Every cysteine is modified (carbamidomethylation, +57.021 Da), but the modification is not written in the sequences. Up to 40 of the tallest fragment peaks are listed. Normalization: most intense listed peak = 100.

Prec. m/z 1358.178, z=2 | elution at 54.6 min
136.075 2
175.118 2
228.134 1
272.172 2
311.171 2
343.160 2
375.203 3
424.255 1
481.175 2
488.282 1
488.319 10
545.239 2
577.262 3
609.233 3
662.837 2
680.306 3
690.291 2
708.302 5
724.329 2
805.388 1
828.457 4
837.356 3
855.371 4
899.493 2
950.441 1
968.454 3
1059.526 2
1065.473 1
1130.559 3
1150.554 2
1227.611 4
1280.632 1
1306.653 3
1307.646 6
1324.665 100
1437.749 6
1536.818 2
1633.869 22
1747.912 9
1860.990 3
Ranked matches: {"MAYDAGVFINPVIPPACAPQDTLVR": "very strong"}
Matched intensity: 94% | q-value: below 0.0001 | Observed mass: 2714.341 Da | Order not shown by the fragments: M1-D4, A5-G6, P19-D21, T22-V24
Ions assigned: y12 (1324.67); y15 (1633.87); y4 (488.32); y16 (1747.91); y13 (1437.75); y12-NH3 (1307.65); b7 (708.30); y7 (828.46); b8 (855.37); y11 (1227.61); b6 (609.23); int FIN (375.20); y12-H2O (1306.65); y17 (1860.99); a7 (680.31); y10 (1130.56); b9 (968.45); b8-H2O (837.36); y9 (1059.53); y1 (175.12); b7-H2O (690.29); b4 (481.18); y12++ (662.84); y8 (899.49); int DAGV (343.16); y14 (1536.82); int NPV (311.17); imm. Y (136.08); int INPV (424.26); b10-NH3 (1065.47); int IN (228.13); b9-H2O (950.44)

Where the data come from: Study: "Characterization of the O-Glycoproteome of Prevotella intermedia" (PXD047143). Species sampled: Prevotella intermedia ATCC 25611 = DSM 20706. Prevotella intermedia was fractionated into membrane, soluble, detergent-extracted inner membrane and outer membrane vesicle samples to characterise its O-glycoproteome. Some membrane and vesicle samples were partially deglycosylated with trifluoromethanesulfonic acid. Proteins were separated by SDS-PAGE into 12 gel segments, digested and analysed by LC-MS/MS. The sample: strain: ATCC 25611. Proteins were digested with trypsin. Note that the instrument was Orbitrap Fusion Lumos.